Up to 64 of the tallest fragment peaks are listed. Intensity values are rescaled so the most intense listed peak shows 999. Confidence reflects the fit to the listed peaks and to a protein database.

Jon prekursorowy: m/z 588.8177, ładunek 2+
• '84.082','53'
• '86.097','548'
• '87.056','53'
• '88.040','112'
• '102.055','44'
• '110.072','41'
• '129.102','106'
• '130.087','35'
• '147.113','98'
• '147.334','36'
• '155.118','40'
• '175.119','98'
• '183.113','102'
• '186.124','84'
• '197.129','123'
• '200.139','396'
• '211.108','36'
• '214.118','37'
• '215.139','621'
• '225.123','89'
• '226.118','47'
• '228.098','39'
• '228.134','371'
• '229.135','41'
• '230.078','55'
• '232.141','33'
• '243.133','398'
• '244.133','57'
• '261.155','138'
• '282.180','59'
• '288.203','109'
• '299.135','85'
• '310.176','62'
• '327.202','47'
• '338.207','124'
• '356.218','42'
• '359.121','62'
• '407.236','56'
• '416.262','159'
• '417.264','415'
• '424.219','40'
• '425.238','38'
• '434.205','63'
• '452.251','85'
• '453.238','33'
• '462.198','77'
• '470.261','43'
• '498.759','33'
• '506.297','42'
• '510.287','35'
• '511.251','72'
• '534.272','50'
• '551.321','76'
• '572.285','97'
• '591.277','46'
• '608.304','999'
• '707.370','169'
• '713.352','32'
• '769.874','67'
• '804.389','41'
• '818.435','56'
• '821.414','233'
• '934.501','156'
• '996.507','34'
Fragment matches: 147.113: y1 +K, 310.176: y2 +Y, 424.219: y3 +N, 511.251: y4 +S, 608.304: y5 +P, 707.370: y6 +V, 821.414: y7 +N, 934.501: y8 +L, 243.133: b2 +EL, 356.218: b3 +L, 470.261: b4 +N, 129.102: y1-H2O, 130.087: y1-NH3, 591.277: y5-NH3, 804.389: y7-NH3, 225.123: b2-H2O, 338.207: b3-H2O, 452.251: b4-H2O, 453.238: b4-NH3, 551.321: b5-H2O, 102.055: a1, 215.139: a2, 186.124: int. NV-CO, 197.129: int. VP, 200.139: int. LN-CO, 214.118: int. NV, 228.134: int. LN, 299.135: int. PSN, 327.202: int. LNV, 462.198: int. PSNY, 84.082: immonium K-NH3, 86.097: immonium L/I, 87.056: immonium N, 229.135: int. LN 13C
Candidate: ELLNVPSNYK, very high, 99%
Mods: none
Calculated mass: 1175.6186 Da
Matched intensity: 71%
Neutral mass: 1175.621 Da

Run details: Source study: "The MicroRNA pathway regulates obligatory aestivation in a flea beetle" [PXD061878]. The sample analysed here came from Psylliodes chrysocephalus. Sample details: material: whole body, adult females (pool of 4). Proteolysis: trypsin. Peptides were fragmented with HCD and the spectra were recorded on Q Exactive.